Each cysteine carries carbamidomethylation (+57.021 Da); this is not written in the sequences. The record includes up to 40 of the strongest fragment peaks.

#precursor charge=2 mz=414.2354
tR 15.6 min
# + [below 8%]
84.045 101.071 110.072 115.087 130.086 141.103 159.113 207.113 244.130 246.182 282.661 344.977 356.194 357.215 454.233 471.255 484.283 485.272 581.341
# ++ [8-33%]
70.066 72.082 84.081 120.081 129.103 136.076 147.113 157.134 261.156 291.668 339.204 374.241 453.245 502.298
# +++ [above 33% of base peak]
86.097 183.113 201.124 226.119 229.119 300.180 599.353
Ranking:
1) LDPQLNK: 99%
Mods: none
Chemical formula: C36H62N10O12
Monoisotopic mass: 826.4549 Da
Explained intensity: 79%
Bond coverage: 5 of 6
From protein: 60S ribosomal protein L31 (BJF96_g4318, A0A2J8D9L9)
Fragment assignments:
- 147.113: y1
- 261.156: y2
- 374.241: y3
- 502.298: y4
- 599.353: y5
- 300.180: y5^2
- 229.119: b2
- 454.233: b4
- 129.103: y1-H2O
- 130.086: y1-NH3
- 244.130: y2-NH3
- 357.215: y3-NH3
- 485.272: y4-NH3
- 291.668: y5-NH3^2
- 201.124: a2
- 226.119: PQ internal
- 339.204: PQL internal
- 356.194: QLN internal
- 453.245: PQLN internal
- 70.066: imm. P
- 84.045: imm. Q-NH3
- 84.081: imm. K-NH3
- 86.097: imm. L/I
- 101.071: imm. Q

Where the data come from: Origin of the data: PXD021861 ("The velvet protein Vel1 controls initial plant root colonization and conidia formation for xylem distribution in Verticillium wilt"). Taxon: Verticillium dahliae JR2. Sample conditions: strain: JR2; material: vegetative mycelium; medium: potato dextrose medium; time: 72 h growth; extract: GFP-Trap affinity pull-down eluate. The enzyme used for digestion was trypsin. Mass spectrometer Q Exactive HF, fragmentation HCD.